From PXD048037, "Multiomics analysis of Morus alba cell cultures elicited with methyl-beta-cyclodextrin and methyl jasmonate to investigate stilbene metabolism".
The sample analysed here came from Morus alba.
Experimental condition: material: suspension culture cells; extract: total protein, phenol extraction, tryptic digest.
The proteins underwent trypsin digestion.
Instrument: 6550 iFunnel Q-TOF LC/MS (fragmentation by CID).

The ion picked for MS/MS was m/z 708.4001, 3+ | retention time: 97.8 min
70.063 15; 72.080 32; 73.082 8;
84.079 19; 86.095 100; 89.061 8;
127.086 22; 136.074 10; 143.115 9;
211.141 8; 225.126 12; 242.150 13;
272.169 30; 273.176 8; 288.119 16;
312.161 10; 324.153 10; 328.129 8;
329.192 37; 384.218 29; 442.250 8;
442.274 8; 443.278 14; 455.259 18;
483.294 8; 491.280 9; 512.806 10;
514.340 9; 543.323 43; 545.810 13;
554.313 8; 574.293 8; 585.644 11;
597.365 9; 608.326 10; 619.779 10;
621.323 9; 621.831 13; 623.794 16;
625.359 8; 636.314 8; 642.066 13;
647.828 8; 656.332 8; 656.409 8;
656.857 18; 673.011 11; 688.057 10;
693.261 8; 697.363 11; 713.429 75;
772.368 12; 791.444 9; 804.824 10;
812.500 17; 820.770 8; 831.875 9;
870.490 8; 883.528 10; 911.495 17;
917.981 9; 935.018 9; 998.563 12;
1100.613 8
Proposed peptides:
- AALQAGIDK(carb)LTDAVGLTLGPR (90%)
Mods: carbamylation on K9
Chemical formula: C92H159N27O30
Calculated monoisotopic mass: 2122.1746 Da
Precursor mass error: +1.8 ppm
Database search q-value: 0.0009
Protein: RuBisCO large subunit-binding protein subunit alpha (L484_007494, W9SAI5)
Location: 58-78
Residues the ladder does not order: A1-Q4, G6-I7, D8-K9, L10-T11, P20-R21
Fragment matches:
70.063 15 <imm(P)>; 72.080 32 <imm(V)>; 73.082 8 <none>;
84.079 19 <none>; 86.095 100 <imm(L/I)>; 89.061 8 <none>;
127.086 22 <none>; 136.074 10 <none>; 143.115 9 <none>;
211.141 8 <none>; 225.126 12 <none>; 242.150 13 <int. LQ>;
272.169 30 <y2>; 273.176 8 <none>; 288.119 16 <int. TDA>;
312.161 10 <y3-17>; 324.153 10 <none>; 328.129 8 <none>;
329.192 37 <y3>; 384.218 29 <b4>; 442.250 8 <none>;
442.274 8 <y4>; 443.278 14 <none>; 455.259 18 <b5>;
483.294 8 <none>; 491.280 9 <y10-17^2>; 512.806 10 <none>;
514.340 9 <none>; 543.323 43 <y5>; 545.810 13 <none>;
554.313 8 <b11-18^2>; 574.293 8 <none>; 585.644 11 <none>;
597.365 9 <a7>; 608.326 10 <none>; 619.779 10 <none>;
621.323 9 <none>; 621.831 13 <none>; 623.794 16 <none>;
625.359 8 <b7>; 636.314 8 <none>; 642.066 13 <none>;
647.828 8 <b13-17^2>; 656.332 8 <none>; 656.409 8 <y6>;
656.857 18 <none>; 673.011 11 <none>; 688.057 10 <none>;
693.261 8 <none>; 697.363 11 <b14-17^2>; 713.429 75 <y7>;
772.368 12 <none>; 791.444 9 <none>; 804.824 10 <none>;
812.500 17 <y8>; 820.770 8 <none>; 831.875 9 <none>;
870.490 8 <y17^2>; 883.528 10 <y9>; 911.495 17 <b9>;
917.981 9 <none>; 935.018 9 <none>; 998.563 12 <y10>;
1100.613 8 <none>